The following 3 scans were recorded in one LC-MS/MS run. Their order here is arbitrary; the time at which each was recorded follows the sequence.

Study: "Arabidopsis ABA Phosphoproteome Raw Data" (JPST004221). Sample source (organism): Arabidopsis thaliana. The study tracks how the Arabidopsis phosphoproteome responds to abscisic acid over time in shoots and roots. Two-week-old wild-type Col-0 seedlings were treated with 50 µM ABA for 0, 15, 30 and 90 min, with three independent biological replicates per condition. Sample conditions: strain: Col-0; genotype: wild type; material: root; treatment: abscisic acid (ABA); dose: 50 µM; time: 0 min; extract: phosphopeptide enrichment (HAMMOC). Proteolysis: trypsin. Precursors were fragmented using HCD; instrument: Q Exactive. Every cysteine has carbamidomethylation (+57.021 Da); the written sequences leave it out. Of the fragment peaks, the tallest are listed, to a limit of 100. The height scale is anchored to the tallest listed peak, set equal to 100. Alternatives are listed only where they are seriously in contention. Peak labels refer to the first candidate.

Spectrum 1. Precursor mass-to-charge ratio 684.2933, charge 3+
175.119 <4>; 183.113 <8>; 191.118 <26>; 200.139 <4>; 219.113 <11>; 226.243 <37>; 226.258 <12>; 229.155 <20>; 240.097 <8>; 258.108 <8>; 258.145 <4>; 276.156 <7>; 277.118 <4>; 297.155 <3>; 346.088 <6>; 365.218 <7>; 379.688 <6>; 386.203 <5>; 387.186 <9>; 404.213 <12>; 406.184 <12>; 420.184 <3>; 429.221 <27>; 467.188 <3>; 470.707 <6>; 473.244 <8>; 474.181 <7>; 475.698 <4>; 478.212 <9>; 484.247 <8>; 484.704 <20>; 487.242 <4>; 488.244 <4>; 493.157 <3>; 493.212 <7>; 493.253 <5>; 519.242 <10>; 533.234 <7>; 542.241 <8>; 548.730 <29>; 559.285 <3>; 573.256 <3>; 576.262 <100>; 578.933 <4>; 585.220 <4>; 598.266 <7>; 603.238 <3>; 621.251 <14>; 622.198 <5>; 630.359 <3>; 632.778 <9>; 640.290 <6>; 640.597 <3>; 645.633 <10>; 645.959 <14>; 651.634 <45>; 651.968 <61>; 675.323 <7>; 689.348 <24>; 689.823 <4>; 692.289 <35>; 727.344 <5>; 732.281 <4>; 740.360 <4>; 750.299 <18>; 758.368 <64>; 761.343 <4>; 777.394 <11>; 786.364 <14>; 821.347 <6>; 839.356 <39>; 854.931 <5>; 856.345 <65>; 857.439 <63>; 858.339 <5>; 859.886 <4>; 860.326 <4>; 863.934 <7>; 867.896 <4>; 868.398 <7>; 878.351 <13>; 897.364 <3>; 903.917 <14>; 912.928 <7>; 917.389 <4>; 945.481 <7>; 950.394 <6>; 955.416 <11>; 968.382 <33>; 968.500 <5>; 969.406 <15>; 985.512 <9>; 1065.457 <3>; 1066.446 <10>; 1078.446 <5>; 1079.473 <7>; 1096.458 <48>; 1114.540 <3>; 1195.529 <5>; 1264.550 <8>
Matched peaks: y2 (276.156); y3 (404.213); y4 (519.242); y5 (576.262); y6 (689.348); y7 (856.345); y8 (955.416); y8++ (478.212); y9++ (542.241); b2 (219.113); b6 (692.289); b7 (839.356); b7++ (420.184); b8++ (484.704); b9 (1096.458); b9++ (548.730); b10 (1195.529); b10++ (598.266); y2-H2O (258.145); y3-H2O (386.203); y3-NH3 (387.186); y7-H3PO4 (758.368); y7-H3PO4++ (379.688); y8-H3PO4 (857.439); y8-H3PO4++ (429.221); y9-H2O (1065.457); y9-NH3 (1066.446); y9-H3PO4++ (493.253); y9-H2O++ (533.234); y10-H3PO4 (1114.540); y15-H3PO4++ (867.896); b7-H2O (821.347); b8-H2O (950.394); b8-H2O++ (475.698); b9-H2O (1078.446); b11-H3PO4 (1264.550); b11-H3PO4++ (632.778); a2 (191.118); precursor-H3PO4+++ (651.634); internal EQ-H2O (240.097); internal EQ (258.108); internal FE (277.118); internal DDD (346.088); internal KDDD (474.181); internal DDDF (493.157); precursor-H3PO4+++ isotope (651.968); y15-H3PO4++ isotope (868.398)
Shortlist:
#1 AFKDDDFEQVS[Phospho]LGDQEK (99%)
RT: 69.1 min

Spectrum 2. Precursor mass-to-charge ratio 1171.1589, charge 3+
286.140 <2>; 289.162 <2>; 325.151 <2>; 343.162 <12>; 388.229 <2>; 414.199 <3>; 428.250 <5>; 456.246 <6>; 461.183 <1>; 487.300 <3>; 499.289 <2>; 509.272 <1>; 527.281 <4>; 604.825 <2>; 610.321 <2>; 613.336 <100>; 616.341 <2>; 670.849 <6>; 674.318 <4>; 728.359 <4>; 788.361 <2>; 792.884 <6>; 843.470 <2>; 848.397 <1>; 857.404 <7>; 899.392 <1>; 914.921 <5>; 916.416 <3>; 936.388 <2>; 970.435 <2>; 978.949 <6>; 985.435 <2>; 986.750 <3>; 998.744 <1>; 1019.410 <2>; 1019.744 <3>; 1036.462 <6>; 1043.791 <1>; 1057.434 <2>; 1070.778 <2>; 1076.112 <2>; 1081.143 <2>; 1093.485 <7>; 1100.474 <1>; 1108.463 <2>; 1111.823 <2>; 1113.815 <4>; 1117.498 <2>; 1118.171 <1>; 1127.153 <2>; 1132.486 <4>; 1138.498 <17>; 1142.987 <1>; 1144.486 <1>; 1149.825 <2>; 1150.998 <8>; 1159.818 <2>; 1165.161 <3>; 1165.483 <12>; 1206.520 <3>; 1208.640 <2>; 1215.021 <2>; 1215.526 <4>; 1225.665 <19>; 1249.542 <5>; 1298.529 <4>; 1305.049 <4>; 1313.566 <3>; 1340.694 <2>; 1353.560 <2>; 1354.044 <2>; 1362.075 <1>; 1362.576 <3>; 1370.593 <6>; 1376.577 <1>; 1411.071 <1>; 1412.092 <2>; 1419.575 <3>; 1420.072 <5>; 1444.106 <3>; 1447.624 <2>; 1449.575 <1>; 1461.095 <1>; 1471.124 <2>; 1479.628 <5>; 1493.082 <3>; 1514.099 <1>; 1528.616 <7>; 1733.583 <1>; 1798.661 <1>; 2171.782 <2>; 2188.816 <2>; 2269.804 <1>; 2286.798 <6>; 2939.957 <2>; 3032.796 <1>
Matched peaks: y2 (289.162); y3 (388.229); y4 (487.300); y5 (616.341); y8 (843.470); y11 (1225.665); y11++ (613.336); y12 (1340.694); y12++ (670.849); y13++ (728.359); y14++ (792.884); y15++ (857.404); y16++ (914.921); y17++ (978.949); y18++ (1036.462); y19++ (1093.485); y20++ (1150.998); y21++ (1215.021); y22++ (1298.529); y24++ (1419.575); y25++ (1493.082); y26++ (1528.616); y28+++ (1076.112); y29+++ (1113.815); b3 (286.140); b4 (343.162); b5 (456.246); b6 (527.281); b7 (674.318); b8 (788.361); b9 (916.416); b16 (1798.661); b19 (2171.782); b20 (2286.798); y11-NH3 (1208.640); y11-NH3++ (604.825); y15-H2O++ (848.397); y17-NH3++ (970.435); y21-NH3++ (1206.520); y22-H3PO4++ (1249.542); y23-H3PO4++ (1313.566); y23-H2O++ (1353.560); y23-NH3++ (1354.044); y24-H3PO4++ (1370.593); y24-NH3++ (1411.071); y25-H3PO4++ (1444.106); y25-CH4SO++ (1461.095); y26-H3PO4++ (1479.628); b4-H2O (325.151); b6-H2O (509.272); b7-CH4SO (610.321); b9-NH3 (899.392); b10-H3PO4 (985.435); b20-H3PO4 (2188.816); a5 (428.250); a6 (499.289); precursor-H3PO4+++ (1138.498); precursor-CH4SO+++ (1149.825); precursor-H2O+++ (1165.161); precursor-NH3+++ (1165.483); internal AM[Oxidation]NQ (461.183); y21++ isotope (1215.526); y24++ isotope (1420.072)
Shortlist:
#1 GDLGIAM[Oxidation]NQS[Phospho]QDNDQDEEDDPREGAVEVVNR (99%)
RT: 72.3 min

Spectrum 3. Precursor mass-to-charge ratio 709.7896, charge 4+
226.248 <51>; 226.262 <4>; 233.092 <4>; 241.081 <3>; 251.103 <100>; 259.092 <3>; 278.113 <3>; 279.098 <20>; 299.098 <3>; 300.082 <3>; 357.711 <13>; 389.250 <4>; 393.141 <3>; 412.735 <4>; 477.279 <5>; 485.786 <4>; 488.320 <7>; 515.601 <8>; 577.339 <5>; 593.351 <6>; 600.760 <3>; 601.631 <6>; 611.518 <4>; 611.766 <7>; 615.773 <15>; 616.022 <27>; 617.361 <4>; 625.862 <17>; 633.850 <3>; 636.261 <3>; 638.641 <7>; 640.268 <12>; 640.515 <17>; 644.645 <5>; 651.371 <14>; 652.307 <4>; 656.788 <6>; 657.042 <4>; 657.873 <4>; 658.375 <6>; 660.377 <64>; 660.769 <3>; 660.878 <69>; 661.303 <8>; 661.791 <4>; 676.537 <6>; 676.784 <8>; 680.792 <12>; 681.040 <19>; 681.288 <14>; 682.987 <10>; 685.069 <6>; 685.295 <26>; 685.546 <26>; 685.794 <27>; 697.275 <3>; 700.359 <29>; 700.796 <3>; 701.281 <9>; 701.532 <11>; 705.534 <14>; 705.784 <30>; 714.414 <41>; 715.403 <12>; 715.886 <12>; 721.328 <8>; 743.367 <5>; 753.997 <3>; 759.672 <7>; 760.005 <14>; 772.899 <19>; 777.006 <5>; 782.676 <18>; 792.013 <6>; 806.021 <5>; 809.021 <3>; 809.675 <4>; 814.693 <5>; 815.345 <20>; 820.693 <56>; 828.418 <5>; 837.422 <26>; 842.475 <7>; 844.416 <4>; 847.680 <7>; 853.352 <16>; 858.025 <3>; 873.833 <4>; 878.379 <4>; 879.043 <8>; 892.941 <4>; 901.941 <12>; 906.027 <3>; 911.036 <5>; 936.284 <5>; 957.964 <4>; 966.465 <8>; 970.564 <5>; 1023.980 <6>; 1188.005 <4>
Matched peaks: y3 (389.250); y4 (488.320); y5 (617.361); y6 (714.414); y6++ (357.711); y7 (842.475); y8 (970.564); y8++ (485.786); y10++ (593.351); y11++ (657.873); y13++ (772.899); y13+++ (515.601); y14++ (837.422); y15++ (901.941); y15+++ (601.631); y16++ (966.465); y16+++ (644.645); y17++ (1023.980); y17+++ (682.987); y18+++ (721.328); y19+++ (759.672); y20+++ (815.345); y21+++ (853.352); y21++++ (640.268); b2 (279.098); b3 (393.141); y7-H2O++ (412.735); y8-NH3++ (477.279); y14-H2O++ (828.418); y15-H2O++ (892.941); b8-H3PO4 (936.284); a2 (251.103); precursor-H3PO4++++ (685.295); precursor-NH3++++ (705.534); y21++++ isotope (640.515); y11++ isotope (658.375); precursor-H3PO4++++ isotope (685.546); precursor-H3PO4++++ 2nd isotope (685.794); precursor-NH3++++ isotope (705.784); y19+++ isotope (760.005)
Shortlist:
#1 DYNS[Phospho]DDDEEEDDESKKQPEVTIR (99%)
RT: 43.8 min